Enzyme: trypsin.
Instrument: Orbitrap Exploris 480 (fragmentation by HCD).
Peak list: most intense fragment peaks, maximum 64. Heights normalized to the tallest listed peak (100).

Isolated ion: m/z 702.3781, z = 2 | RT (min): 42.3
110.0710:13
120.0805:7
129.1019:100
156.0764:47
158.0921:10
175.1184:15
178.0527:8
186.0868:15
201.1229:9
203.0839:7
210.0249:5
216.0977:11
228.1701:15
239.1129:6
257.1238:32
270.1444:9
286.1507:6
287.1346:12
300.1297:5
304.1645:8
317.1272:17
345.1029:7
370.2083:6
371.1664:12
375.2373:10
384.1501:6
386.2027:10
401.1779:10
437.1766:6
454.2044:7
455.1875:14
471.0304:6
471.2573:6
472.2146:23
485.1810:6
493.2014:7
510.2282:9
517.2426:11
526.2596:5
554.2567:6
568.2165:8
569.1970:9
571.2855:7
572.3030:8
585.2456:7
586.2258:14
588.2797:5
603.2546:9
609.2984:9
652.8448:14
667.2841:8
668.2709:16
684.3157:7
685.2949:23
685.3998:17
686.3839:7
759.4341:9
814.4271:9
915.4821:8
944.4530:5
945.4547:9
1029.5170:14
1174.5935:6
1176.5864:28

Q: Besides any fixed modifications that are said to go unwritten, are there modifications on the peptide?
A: No.

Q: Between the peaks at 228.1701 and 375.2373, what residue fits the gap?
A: The gap comes to 147.0672. The residue that fits is phenylalanine (F), residue mass 147.0684.

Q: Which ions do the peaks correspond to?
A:
110.0710	H immonium
120.0805	F immonium
156.0764	y1
228.1701	b2
239.1129	y2-H2O
257.1238	y2
370.2083	y3
375.2373	b3
471.2573	y4
572.3030	y5
652.8448	y11²⁺
685.3998	b6-H2O
686.3839	b6-NH3
814.4271	y7
915.4821	y8
1029.5170	y9
1176.5864	y10

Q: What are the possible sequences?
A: VKFNTIETTLTH
Estimated probability: 0.99
Could also be: none

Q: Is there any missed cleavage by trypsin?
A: 1 found, after K2.

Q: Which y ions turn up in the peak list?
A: y1, y2, y3, y4, y5, y7, y8, y9, y10 and y11.

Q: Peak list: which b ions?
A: b2 and b3.

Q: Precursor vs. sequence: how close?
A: The expected m/z is 702.3801, making the error -2.8 ppm.